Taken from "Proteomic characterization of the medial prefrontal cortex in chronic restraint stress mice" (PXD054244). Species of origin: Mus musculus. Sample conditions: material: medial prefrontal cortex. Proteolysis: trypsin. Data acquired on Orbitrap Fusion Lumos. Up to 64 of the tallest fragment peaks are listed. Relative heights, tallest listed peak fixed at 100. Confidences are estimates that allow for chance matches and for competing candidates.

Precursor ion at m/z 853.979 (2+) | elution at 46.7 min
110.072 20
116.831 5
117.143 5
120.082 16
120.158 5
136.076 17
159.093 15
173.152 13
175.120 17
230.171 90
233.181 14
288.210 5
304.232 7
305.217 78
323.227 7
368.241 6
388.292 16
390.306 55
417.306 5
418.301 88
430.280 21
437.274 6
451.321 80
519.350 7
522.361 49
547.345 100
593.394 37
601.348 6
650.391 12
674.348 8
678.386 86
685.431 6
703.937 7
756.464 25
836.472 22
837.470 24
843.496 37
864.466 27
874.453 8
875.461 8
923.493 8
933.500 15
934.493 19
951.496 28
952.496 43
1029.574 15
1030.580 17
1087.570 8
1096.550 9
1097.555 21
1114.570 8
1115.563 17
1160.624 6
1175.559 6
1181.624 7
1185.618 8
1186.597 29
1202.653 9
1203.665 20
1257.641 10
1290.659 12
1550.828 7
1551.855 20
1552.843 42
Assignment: (+304.21)-IEMWSYAAK(+304.21)
P(correct): 99%
Modified residues: a TMTpro tag on the N-terminus and a TMTpro tag on K9
Formula: C67[13C]14H125N13[15N]4O20S
Protein: Golgi apparatus protein 1 (Glg1, Q61543)
Organism: Mus musculus
Marked peaks: 136.08 is Y immonium | 159.09 is W immonium | 305.22 is whole tag | 390.31 is a1 | 418.30 is b1 | 451.32 is y1 | 519.35 is a2 | 522.36 is y2 | 547.35 is b2 | 593.39 is y3 | 650.39 is a3 | 678.39 is b3 | 756.46 is y4 | 836.47 is a4 | 843.50 is y5 | 864.47 is b4 | 933.50 is b5-H2O | 951.50 is b5 | 1029.57 is y6 | 1030.58 is y6 isotope | 1096.55 is b6-H2O | 1114.57 is b6 | 1160.62 is y7